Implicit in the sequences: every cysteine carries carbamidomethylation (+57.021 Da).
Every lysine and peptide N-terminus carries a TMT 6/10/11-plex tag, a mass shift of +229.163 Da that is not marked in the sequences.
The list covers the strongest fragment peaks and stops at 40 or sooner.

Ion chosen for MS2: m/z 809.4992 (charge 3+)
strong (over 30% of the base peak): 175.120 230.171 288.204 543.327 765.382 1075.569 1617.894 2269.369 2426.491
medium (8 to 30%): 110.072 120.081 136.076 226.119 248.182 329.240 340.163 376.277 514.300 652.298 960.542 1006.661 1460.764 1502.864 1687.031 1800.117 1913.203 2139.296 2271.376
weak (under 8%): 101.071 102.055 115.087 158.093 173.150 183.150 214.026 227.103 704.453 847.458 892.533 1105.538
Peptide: KEIEELKELLPEIR
Confidence: 90%
PTMs: only the fixed ones | Molecular formula: C102[13C]12H195N22[15N]3O31 | Theoretical neutral mass: 2425.4764 Da | Precursor error: -0.3 ppm | Intensity explained: 38% | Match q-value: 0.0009 | Protein: Nuclear autoantigenic sperm protein (NASP, P49321) | Taxon: Homo sapiens | Order taken from the database: K1-E8, P11-E12
Labelled peaks: {"immonium E": 102.055, "y1-NH3+": 158.093, "y1+": 175.120, "intact tag": 230.171, "y2+": 288.204, "y4+": 514.300, "b8+": 1687.031, "b9+": 1800.117, "b10+": 1913.203, "b12+": 2139.296, "p+": 2426.491}

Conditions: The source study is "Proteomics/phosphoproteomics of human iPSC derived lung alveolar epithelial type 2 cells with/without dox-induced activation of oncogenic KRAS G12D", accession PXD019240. Organism: Homo sapiens. The sample: strain: iPSC line with NKX2-1 GFP and SFTPC tdTomato reporters; material: iPSC-derived alveolar epithelial type 2 cells; genotype: doxycycline-inducible KRAS G12D in AAVS1; extract: whole proteome; tmt mix: doxycycline vs vehicle. Proteins were subjected to digestion with trypsin. Run on Q Exactive HF-X. Fragment m/z values are singly charged equivalents where a charge could be assigned, and as recorded otherwise.